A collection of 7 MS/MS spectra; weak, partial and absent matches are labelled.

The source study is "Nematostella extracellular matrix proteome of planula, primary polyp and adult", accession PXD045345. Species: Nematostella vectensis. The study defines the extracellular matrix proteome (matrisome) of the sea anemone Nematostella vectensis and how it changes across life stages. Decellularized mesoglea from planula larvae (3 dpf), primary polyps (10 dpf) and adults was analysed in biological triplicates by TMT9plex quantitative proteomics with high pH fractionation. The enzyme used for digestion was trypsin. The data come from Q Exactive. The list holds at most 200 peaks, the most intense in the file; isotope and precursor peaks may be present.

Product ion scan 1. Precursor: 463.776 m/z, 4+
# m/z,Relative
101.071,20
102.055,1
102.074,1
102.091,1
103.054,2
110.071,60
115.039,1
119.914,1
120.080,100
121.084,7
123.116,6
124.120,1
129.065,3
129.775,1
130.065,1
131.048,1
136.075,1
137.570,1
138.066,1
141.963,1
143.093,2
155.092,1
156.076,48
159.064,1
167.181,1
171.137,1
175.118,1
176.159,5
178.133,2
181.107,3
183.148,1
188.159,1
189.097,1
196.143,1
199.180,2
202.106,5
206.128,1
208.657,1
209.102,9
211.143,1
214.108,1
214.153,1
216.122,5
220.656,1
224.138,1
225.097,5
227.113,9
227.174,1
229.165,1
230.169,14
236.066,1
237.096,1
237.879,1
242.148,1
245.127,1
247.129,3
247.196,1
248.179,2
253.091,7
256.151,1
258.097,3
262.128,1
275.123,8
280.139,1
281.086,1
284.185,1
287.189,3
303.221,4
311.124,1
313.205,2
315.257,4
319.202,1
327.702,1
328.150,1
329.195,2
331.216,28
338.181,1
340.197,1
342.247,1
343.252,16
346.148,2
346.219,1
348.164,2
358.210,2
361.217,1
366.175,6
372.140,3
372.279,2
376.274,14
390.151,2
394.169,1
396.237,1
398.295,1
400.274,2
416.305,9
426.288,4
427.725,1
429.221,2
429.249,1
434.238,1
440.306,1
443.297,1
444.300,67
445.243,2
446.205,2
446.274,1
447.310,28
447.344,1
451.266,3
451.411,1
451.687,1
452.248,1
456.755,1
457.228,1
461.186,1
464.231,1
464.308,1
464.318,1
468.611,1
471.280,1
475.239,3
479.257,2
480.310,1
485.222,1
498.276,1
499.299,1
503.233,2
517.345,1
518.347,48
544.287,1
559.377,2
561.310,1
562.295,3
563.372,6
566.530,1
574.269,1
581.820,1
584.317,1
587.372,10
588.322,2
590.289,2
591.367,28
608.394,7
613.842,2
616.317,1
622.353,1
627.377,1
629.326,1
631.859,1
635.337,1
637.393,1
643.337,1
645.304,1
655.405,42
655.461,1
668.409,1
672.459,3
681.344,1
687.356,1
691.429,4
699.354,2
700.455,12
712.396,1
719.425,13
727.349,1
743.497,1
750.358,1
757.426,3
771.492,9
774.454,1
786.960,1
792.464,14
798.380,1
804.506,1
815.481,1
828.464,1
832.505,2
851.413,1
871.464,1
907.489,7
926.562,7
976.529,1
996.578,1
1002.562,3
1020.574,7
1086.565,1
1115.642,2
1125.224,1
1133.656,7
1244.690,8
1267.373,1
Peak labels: y1 +K[TMT6plex] at 376.274, y2 +A at 447.310, y3 +A at 518.347, y4 +H at 655.405, y5 +H at 792.464, y6 +D at 907.489, y7 +L at 1020.574, y8 +L at 1133.656, b1 +[TMT6plex]-T at 331.216, b2 +L at 444.300, b3 +F at 591.367, b4 +Q at 719.425, b5 +L at 832.505, y4-H2O at 637.393, y6-H2O^2 at 445.243, y7-H2O at 1002.562, y8-H2O at 1115.642, y9-NH3 at 1244.690, y9-H2O^2 at 622.353, b2-H2O at 426.288, b5-NH3 at 815.481, a1 at 303.221, a2 at 416.305, a3 at 563.372, a4 at 691.429, int(HA-CO) at 181.107, int(LL-CO) at 199.180, int(HA) at 209.102, int(QL-CO) at 214.153, int(DH-CO) at 225.097, int(LL) at 227.174, int(QL) at 242.148, int(HH-CO) at 247.129, int(DH) at 253.091, int(HH) at 275.123, int(HAA) at 280.139, int(LDH) at 366.175, int(DHH) at 390.151, int(DHHA) at 461.186, int(LLDH) at 479.257, int(LDHH) at 503.233, imm. Q at 101.071, imm. H at 110.071, imm. F at 120.080, whole tag at 230.169, imm. Q iso1 at 102.074, imm. F iso1 at 121.084
Suggested sequence: [TMT6plex]-TLFQLLDHHAAK[TMT6plex]
Match confidence: 99%
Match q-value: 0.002
Observed mass: 1851.075 Da

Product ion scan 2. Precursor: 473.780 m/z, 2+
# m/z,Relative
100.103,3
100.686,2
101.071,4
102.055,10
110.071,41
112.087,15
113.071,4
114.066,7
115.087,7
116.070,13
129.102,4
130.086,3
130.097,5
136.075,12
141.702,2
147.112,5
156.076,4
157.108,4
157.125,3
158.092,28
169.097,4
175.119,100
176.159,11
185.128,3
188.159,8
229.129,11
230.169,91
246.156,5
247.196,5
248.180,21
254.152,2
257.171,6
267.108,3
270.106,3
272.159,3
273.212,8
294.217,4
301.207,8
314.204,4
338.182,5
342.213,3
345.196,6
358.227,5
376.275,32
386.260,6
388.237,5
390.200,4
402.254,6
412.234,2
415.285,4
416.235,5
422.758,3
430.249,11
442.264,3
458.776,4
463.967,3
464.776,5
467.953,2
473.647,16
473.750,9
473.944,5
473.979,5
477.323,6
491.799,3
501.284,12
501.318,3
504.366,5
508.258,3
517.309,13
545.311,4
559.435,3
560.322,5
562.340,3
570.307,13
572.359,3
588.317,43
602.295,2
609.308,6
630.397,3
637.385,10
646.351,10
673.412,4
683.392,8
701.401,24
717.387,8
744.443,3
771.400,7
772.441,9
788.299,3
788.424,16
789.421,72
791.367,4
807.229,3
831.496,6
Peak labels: y1 +R at 175.119, y2 +A at 246.156, y5 +ASL at 517.309, y6 +E at 646.351, b1 +[TMT6plex]-A at 301.207, b2 +E at 430.249, b3 +A at 501.284, b4 +S at 588.317, b5 +L at 701.401, b6 +A at 772.441, y1-H2O at 157.108, y1-NH3 at 158.092, y2-NH3 at 229.129, y3-NH3 at 342.213, b4-H2O at 570.307, b5-H2O at 683.392, a1 at 273.212, a2 at 402.254, a4 at 560.322, a5 at 673.412, a6 at 744.443, precursor-H2O^2 at 464.776, int(ASL-H2O) at 254.152, int(ASL) at 272.159, imm. E at 102.055, imm. R-NH3 at 112.087, whole tag at 230.169
Suggested sequence: [TMT6plex]-AEASLAR
Match confidence: 70%
Observed mass: 945.545 Da

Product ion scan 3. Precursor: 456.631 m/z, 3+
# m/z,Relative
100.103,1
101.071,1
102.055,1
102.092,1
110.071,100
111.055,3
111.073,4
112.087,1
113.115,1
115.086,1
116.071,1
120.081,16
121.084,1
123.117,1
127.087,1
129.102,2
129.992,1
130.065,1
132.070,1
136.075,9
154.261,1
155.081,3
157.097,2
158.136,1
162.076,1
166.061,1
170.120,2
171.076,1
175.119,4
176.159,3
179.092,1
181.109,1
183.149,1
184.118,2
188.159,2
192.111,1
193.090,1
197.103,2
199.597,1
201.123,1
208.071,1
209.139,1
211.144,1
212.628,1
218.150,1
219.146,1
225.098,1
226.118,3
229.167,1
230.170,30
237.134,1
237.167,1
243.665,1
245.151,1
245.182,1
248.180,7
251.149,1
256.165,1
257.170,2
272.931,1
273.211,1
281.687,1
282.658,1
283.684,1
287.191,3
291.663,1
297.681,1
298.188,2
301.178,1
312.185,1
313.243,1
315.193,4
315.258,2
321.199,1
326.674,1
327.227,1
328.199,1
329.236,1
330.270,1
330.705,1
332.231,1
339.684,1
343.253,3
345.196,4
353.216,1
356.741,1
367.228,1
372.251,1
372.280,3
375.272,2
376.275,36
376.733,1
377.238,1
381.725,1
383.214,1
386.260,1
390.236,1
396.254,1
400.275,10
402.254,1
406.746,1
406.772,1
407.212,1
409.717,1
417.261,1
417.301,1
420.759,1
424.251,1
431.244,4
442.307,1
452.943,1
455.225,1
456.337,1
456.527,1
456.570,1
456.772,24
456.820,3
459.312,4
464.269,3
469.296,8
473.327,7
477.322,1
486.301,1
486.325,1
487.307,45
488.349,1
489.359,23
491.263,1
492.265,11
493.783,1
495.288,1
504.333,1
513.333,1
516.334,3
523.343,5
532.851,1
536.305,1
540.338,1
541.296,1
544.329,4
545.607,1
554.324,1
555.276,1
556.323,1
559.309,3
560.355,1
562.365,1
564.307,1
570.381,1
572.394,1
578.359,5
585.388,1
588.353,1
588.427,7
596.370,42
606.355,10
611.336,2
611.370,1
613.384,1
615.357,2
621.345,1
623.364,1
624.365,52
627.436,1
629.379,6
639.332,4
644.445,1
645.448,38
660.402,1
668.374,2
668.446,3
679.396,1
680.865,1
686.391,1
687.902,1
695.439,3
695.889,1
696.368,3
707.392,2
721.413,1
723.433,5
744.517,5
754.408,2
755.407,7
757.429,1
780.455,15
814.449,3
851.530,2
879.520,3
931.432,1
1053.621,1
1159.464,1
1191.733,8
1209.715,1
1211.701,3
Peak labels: y1 +K[TMT6plex] at 376.275, y2 +I at 489.359, y2^2 at 245.182, y3 +V at 588.427, y4 +G at 645.448, y5 +V at 744.517, b1 +[TMT6plex]-G at 287.191, b2 +L at 400.275, b3 +S at 487.307, b4 +H at 624.365, b5 +V at 723.433, b6 +G at 780.455, b7 +V at 879.520, y4-H2O at 627.436, b3-H2O at 469.296, b4-H2O at 606.355, b5-H2O^2 at 353.216, b6-H2O^2 at 381.725, a2 at 372.280, a3 at 459.312, a4 at 596.370, a5 at 695.439, a7 at 851.530, int(VG-CO) at 129.102, int(VG) at 157.097, int(SH-CO) at 197.103, int(LS) at 201.123, int(HV-CO) at 209.139, int(SH) at 225.098, int(HV) at 237.134, int(VGV) at 256.165, imm. H at 110.071, whole tag at 230.170, imm. H iso1 at 111.073
Suggested sequence: [TMT6plex]-GLSHVGVIK[TMT6plex]
Match confidence: 98%
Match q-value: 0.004
Observed mass: 1366.871 Da

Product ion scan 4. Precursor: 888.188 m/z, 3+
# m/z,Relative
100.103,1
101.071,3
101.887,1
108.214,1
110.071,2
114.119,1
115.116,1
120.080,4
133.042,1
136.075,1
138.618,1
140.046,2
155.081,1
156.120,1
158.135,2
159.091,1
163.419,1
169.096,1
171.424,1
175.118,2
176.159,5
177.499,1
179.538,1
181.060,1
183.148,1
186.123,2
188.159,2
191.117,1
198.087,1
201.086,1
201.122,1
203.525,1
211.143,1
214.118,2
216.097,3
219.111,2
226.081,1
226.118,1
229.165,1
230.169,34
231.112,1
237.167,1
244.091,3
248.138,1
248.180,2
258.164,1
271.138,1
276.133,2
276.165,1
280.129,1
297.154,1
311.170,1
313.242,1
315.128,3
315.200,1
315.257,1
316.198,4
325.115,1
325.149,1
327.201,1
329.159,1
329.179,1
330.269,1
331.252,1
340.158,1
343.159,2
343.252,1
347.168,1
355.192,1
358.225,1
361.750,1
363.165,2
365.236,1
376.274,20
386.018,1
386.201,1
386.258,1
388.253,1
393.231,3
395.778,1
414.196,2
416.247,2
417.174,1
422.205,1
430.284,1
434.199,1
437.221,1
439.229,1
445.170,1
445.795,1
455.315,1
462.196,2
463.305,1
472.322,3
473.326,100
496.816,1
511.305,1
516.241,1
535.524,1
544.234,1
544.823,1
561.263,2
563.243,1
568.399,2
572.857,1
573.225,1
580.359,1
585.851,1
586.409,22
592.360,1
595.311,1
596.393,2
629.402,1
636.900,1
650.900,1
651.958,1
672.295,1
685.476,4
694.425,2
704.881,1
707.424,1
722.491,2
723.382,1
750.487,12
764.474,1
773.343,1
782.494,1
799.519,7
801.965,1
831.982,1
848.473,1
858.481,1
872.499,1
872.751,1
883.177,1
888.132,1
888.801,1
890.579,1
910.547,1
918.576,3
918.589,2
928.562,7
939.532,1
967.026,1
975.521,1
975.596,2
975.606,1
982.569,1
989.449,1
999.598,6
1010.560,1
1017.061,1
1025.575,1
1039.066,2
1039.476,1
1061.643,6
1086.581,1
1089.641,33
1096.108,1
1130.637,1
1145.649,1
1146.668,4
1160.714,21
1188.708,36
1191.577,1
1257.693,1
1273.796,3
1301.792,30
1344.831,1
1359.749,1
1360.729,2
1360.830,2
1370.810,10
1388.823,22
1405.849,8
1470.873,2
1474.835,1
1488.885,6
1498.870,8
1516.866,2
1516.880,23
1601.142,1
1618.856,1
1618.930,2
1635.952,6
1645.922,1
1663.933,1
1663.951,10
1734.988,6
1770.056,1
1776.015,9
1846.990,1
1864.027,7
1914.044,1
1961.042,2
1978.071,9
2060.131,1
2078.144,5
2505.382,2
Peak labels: y1 +K[TMT6plex] at 376.274, y2 +P at 473.326, y2^2 at 237.167, y3 +L at 586.409, y4 +V at 685.476, y5 +N at 799.519, y6 +E at 928.562, y7 +A at 999.598, y8 +F at 1146.668, y11 +LSQ at 1474.835, b1 +[TMT6plex]-Y at 393.231, b2 +K[TMT6plex] at 750.487, b4 +PA at 918.576, b5 +G at 975.596, b6 +N at 1089.641, b7 +V at 1188.708, b8 +L at 1301.792, b9 +S at 1388.823, b10 +Q at 1516.880, b11 +F at 1663.951, b12 +A at 1734.988, b13 +E at 1864.027, b14 +N at 1978.071, b15^2 +V at 1039.066, y2-H2O at 455.315, y3-H2O at 568.399, y5-NH3 at 782.494, y6-H2O at 910.547, y7-NH3 at 982.569, y9-NH3 at 1257.693, b7-H2O^2 at 585.851, b9-H2O at 1370.810, b10-H2O at 1498.870, b13-NH3 at 1846.990, b14-NH3 at 1961.042, a1 at 365.236, a2 at 722.491, a4 at 890.579, a6 at 1061.643, a7 at 1160.714, a8 at 1273.796, a9 at 1360.830, a10 at 1488.885, a11 at 1635.952, int(PA) at 169.096, int(LP-CO) at 183.148, int(NV-CO) at 186.123, int(FA-CO) at 191.117, int(SQ-H2O) at 198.087, int(AE) at 201.086, int(LS) at 201.122, int(LP) at 211.143, int(NV) at 214.118, int(SQ) at 216.097, int(FA) at 219.111, int(EN-H2O) at 226.081, int(PAG) at 226.118, int(EN) at 244.091, int(QF-CO) at 248.138, int(GNV) at 271.138, int(QF) at 276.133, int(LSQ-H2O) at 311.170, int(AEN) at 315.128, int(ENV-H2O) at 325.149, int(NVL) at 327.201, int(LSQ) at 329.179, int(PAGN) at 340.158, int(ENV) at 343.159, int(QFA) at 347.168, int(SQF) at 363.165, int(AENV) at 414.196, int(SQFA) at 434.199, int(PAGNV) at 439.229, int(FAEN) at 462.196, imm. Q at 101.071, imm. F at 120.080, imm. Y at 136.075, whole tag at 230.169
Suggested sequence: [TMT6plex]-YK[TMT6plex]PAGNVLSQFAENVLPK[TMT6plex]
Match confidence: 99%
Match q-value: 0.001
Observed mass: 2661.542 Da

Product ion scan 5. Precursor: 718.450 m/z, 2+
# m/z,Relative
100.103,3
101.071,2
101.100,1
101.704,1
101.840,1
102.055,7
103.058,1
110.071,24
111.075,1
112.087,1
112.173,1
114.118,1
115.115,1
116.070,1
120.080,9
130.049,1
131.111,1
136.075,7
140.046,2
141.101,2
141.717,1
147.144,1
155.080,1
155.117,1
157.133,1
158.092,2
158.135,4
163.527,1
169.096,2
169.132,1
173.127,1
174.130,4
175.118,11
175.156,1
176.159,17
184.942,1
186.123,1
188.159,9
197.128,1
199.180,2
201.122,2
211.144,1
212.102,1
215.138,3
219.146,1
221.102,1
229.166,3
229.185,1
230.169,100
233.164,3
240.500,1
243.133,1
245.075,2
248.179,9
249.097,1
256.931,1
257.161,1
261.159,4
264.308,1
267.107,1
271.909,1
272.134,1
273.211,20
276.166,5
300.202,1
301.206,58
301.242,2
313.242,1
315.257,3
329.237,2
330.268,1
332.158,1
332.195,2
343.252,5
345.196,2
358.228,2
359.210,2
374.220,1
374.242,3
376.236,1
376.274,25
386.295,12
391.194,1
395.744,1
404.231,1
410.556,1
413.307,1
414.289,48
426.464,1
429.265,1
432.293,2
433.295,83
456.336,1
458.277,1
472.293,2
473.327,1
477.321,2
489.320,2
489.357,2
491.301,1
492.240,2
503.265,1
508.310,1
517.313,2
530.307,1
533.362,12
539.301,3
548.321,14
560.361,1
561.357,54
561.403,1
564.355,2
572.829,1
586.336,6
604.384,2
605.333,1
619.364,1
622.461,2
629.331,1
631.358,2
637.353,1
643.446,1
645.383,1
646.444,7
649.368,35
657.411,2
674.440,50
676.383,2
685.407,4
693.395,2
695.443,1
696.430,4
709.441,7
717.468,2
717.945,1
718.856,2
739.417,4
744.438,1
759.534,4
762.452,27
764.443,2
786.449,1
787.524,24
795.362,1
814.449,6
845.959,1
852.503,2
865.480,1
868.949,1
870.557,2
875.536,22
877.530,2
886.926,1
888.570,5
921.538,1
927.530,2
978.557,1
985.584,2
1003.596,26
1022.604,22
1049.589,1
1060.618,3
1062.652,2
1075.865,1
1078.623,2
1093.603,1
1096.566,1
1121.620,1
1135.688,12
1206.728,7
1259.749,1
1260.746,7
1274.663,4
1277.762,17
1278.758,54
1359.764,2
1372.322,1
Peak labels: y1 +K[TMT6plex] at 376.274, y2 +G at 433.295, y3 +D at 548.321, y4 +T at 649.368, y5 +I at 762.452, y6 +L at 875.536, y7 +F at 1022.604, y8 +L at 1135.688, b1 +[TMT6plex]-A at 301.206, b2 +L at 414.289, b3 +F at 561.357, b4 +L at 674.440, b5 +I at 787.524, b6 +T at 888.570, b7 +D at 1003.596, b8 +G at 1060.618, y3-H2O at 530.307, y4-H2O at 631.358, y5-H2O at 744.438, y6-H2O^2 at 429.265, b6-H2O at 870.557, b7-H2O at 985.584, a1 at 273.211, a2 at 386.295, a3 at 533.362, a4 at 646.444, a5 at 759.534, precursor-H2O^2 at 709.441, int(IT-H2O) at 197.128, int(IT) at 215.138, int(LF-CO) at 233.164, int(LF) at 261.159, int(LFL) at 374.242, imm. F at 120.080, whole tag at 230.169
Suggested sequence: [TMT6plex]-ALFLITDGK[TMT6plex]
Match confidence: 99%
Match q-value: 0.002
Observed mass: 1434.885 Da

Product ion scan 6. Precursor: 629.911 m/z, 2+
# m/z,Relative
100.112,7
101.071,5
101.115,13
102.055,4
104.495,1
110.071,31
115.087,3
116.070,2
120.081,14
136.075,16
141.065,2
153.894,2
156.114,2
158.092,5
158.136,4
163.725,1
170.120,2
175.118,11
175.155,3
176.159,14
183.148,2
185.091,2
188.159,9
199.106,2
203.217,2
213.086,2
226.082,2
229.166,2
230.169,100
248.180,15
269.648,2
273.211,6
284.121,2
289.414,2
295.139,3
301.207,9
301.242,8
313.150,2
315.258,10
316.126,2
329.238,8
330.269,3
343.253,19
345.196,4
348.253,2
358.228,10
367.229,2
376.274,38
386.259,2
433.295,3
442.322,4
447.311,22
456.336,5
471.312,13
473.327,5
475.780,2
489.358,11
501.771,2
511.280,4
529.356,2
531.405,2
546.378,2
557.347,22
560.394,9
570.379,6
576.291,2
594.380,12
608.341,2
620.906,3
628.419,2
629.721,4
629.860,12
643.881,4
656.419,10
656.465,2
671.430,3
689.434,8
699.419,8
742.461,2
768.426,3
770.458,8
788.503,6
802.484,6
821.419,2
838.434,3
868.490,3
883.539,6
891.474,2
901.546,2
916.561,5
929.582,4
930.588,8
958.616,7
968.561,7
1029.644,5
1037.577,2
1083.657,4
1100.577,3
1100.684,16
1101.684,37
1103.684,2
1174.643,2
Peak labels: y1 +K[TMT6plex] at 376.274, y2 +L at 489.358, y3 +A at 560.394, y4 +E at 689.434, y5 +V at 788.503, y7 +GL at 958.616, b1 +[TMT6plex]-A at 301.207, b2 +G at 358.228, b3 +L at 471.312, b4 +V at 570.379, b5 +E at 699.419, b6 +A at 770.458, b7 +L at 883.539, y4-H2O at 671.430, a1 at 273.211, a6 at 742.461, precursor-H2O^2 at 620.906, imm. E at 102.055, whole tag at 230.169
Suggested sequence: [TMT6plex]-AGLVEALK[TMT6plex]
Match confidence: 95%
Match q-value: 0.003
Observed mass: 1257.807 Da

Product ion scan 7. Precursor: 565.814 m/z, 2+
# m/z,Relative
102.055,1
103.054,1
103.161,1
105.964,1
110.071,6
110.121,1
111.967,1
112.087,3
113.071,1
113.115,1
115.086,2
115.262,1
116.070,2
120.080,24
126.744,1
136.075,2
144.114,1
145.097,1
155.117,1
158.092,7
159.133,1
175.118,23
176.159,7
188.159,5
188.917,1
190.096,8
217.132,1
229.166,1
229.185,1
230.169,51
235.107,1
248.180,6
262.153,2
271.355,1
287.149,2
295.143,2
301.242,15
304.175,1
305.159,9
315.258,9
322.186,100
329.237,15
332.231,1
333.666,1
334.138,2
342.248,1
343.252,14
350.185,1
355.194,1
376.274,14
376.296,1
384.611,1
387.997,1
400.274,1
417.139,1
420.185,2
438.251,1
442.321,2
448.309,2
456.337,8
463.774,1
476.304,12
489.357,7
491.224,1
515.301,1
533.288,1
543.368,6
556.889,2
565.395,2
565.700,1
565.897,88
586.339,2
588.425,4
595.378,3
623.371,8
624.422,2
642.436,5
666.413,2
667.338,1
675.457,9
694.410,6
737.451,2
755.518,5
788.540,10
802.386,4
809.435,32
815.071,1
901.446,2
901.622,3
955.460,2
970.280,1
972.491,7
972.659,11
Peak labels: y1 +R at 175.118, y2 +F at 322.186, y6 at 802.386, b1 +[TMT6plex]-V at 329.237, b2 +F at 476.304, b3 +F at 623.371, b4 +A at 694.410, b5 +D at 809.435, y1-NH3 at 158.092, y2-H2O at 304.175, y2-NH3 at 305.159, y3-NH3 at 420.185, y4-NH3 at 491.224, a1 at 301.242, a2 at 448.309, a3 at 595.378, a4 at 666.413, int(FF) at 295.143, int(FAD) at 334.138, imm. R-NH3 at 112.087, imm. F at 120.080, whole tag at 230.169
Suggested sequence: [TMT6plex]-VFFADFR
Match confidence: 85%
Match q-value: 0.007
Observed mass: 1129.613 Da